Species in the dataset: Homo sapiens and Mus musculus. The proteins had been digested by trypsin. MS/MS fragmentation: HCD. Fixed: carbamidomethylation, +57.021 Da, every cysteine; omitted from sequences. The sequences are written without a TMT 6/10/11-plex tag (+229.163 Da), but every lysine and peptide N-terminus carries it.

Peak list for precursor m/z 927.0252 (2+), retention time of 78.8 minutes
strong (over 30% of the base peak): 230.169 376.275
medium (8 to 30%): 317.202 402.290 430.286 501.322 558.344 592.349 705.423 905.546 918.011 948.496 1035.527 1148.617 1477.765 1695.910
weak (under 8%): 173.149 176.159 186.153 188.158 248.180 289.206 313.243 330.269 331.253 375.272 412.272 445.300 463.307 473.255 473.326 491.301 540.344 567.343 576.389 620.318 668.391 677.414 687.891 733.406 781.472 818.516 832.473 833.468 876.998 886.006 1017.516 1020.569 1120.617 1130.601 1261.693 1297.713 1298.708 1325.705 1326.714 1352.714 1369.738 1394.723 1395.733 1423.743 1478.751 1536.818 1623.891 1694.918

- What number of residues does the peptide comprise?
  Residue count: 13.

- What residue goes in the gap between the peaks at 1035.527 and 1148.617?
  The match is leucine or isoleucine (L/I): gap 113.090, residue mass 113.084.

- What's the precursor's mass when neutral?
  1852.036 Da, where the mass equals 2 times (m/z − 1.00728).

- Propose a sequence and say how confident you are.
    SLAGFQDSILTDK	99%

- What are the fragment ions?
  - y1, 376.275
- intact tag, 230.169
- b1, 317.202
- b2, 430.286
- b7, 948.496
- b3, 501.322
- y6, 905.546
- b4, 558.344
- y3, 592.349
- b8, 1035.527
- b9, 1148.617
- a2, 402.290
- prec-H2O++, 918.011
- b12, 1477.765
- y2, 491.301
- a1, 289.206
- y10, 1352.714
- b10, 1261.693
- b6, 833.468
- y7, 1020.569
- y5, 818.516
- y11, 1423.743
- a3, 473.326
- b9-H2O, 1130.601
- b8-H2O, 1017.516
- a9, 1120.617
- b2-H2O, 412.272

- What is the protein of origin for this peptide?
  Conserved oligomeric Golgi complex subunit 7 (Cog7, Q3UM29, Mus musculus), residues 509 to 521.

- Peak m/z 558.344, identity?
  mz=558.344; ion=b4; description=the first 4 residues (SLAG), charge 1+